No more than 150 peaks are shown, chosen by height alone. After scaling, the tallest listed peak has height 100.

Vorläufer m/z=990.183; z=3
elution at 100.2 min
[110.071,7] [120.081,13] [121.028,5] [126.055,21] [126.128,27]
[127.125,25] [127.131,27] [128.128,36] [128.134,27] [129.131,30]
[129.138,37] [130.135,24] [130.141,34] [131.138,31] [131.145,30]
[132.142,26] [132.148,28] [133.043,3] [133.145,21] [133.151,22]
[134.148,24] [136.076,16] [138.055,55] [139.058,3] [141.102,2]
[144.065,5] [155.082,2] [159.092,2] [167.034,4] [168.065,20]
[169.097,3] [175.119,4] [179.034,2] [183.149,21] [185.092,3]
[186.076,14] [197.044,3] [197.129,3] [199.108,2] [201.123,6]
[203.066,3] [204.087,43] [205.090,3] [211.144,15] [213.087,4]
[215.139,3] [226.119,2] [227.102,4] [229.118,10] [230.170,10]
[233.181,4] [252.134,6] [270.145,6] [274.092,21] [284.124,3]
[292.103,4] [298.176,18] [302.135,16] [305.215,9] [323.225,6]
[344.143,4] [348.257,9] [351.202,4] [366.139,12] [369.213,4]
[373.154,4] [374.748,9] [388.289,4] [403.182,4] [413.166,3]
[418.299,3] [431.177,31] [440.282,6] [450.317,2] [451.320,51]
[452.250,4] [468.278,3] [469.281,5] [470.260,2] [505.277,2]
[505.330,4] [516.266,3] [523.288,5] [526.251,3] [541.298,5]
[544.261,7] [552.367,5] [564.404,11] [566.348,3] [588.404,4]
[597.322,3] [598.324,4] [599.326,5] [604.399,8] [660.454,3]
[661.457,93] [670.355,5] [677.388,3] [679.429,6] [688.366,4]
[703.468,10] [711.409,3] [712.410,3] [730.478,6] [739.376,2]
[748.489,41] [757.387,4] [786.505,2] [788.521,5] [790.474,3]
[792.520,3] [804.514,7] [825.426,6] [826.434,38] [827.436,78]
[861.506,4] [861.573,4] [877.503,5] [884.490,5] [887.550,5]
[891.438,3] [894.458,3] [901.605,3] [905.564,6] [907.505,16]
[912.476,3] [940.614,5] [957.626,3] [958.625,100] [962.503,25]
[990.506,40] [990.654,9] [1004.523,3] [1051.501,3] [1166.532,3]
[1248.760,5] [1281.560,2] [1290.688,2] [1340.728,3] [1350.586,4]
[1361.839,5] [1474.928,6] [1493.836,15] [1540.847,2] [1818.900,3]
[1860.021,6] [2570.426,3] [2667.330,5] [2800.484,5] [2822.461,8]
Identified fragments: 958.63 -> y6, 661.46 -> y3, 451.32 -> y1, 748.49 -> y4, 129.14 -> reporter ion, 128.13 -> reporter ion, 130.14 -> reporter ion, 131.14 -> reporter ion, 431.18 -> b4, 131.15 -> reporter ion, 129.13 -> reporter ion, 132.15 -> reporter ion, 127.13 -> reporter ion, 128.13 -> reporter ion, 126.13 -> reporter ion, 132.14 -> reporter ion, 127.13 -> reporter ion, 130.14 -> reporter ion, 134.15 -> reporter ion, 133.15 -> reporter ion, 133.15 -> reporter ion, 298.18 -> int(PLS), 302.14 -> b3, 120.08 -> imm F, 564.40 -> y2, 374.75 -> y4(2+), 305.22 -> cleaved tag, 544.26 -> b5, 252.13 -> int(PAT-H2O), 730.48 -> y4-H2O, 270.15 -> int(PAT), 541.30 -> int(PATVTA), 940.61 -> y6-H2O, 861.57 -> y5, 369.21 -> int(PATV), 403.18 -> a4, 344.14 -> int(DVE), 413.17 -> b4-H2O, 516.27 -> a5, 203.07 -> b2, 912.48 -> b9, 526.25 -> b5-H2O, 894.46 -> b9-H2O, 284.12 -> b3-H2O, 470.26 -> int(PATVT)
Top hit: SDVEIPATVTAFSFEDDSVPLSPLK[TMTpro]
Certainty: high, 90%
Close rivals: -
Backbone bonds with an ion: 11 of 24; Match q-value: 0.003; Protein: Gamma-adducin (Add3, Q62847); Protein positions: 402-426; Measured neutral mass: 2967.527 Da; Order not fixed by the main ion series: S1-D2, P6-V9, T10-V19

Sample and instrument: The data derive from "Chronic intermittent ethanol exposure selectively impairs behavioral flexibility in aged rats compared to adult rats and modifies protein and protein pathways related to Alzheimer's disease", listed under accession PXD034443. In terms of species, the sample is from Rattus norvegicus. Recorded for this sample: material: hippocampus; time: young adult (8 weeks old at start); tmt mix: ethanol gavage and water gavage rats; fraction: 19. Proteins were cut into peptides with trypsin. Spectra were acquired on Q Exactive HF.